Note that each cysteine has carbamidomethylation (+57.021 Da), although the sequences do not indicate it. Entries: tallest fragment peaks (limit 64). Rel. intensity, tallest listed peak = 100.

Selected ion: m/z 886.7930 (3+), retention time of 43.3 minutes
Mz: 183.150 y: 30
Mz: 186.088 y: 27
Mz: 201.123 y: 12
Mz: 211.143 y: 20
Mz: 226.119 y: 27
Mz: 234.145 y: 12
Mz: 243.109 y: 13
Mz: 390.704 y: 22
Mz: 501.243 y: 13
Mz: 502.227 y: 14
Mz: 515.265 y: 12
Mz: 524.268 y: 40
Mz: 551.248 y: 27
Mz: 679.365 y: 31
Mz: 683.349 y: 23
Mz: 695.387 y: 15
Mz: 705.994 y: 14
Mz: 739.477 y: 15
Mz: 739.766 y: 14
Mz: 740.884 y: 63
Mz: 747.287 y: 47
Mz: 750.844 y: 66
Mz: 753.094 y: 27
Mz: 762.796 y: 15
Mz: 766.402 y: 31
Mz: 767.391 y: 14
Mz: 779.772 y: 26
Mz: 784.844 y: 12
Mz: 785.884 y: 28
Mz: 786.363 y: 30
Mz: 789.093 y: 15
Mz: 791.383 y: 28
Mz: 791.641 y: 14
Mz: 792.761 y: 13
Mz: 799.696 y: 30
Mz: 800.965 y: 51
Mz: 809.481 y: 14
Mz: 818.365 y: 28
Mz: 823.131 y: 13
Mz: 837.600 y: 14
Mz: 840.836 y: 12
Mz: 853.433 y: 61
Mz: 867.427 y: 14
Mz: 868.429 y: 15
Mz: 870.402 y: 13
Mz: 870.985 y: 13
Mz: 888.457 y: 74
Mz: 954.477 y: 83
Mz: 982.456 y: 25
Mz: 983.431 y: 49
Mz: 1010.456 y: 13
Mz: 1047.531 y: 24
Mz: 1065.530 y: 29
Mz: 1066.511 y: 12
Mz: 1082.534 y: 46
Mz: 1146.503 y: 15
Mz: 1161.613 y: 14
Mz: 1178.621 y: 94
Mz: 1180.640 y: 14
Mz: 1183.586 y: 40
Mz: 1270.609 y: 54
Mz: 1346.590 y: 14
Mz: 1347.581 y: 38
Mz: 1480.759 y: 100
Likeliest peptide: NAGKGPTGPPSTLPLSTQTSSGSSTLSK
P(correct): 99%
Chemical formula: C111H188N32O43
Calculated monoisotopic mass: 2657.3508 Da
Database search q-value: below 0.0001
Protein match: Arf-GAP with SH3 domain, ANK repeat and PH domain-containing protein 1 (ASAP1, Q9ULH1)
Location: 797-824
Peak annotations:
- y15, 1480.759
- b13, 1178.621
- y10, 954.477
- y15++, 740.884
- y9, 853.433
- y13, 1270.609
- y11, 1082.534
- b12-H2O++, 524.268
- y12, 1183.586
- y7, 679.365
- y8, 766.402
- internal-LP-CO, 183.150
- b12, 1065.530
- b2, 186.088
- b12-H2O, 1047.531
- b8, 683.349
- b9++, 390.704
- internal-LP, 211.143
- b13-NH3, 1161.613
- b3, 243.109
- y2, 234.145
- internal-LS, 201.123

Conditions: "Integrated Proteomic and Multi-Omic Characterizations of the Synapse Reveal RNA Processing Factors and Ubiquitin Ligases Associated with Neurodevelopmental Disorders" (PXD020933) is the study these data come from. The study's record names Homo sapiens and Mus musculus. Recorded for this sample: strain: hiPSC-derived induced neurons; material: induced neurons; time: 3 weeks; extract: postsynaptic density fraction. Digested with trypsin. The fragmentation method was HCD, and the measurements were made on Q Exactive.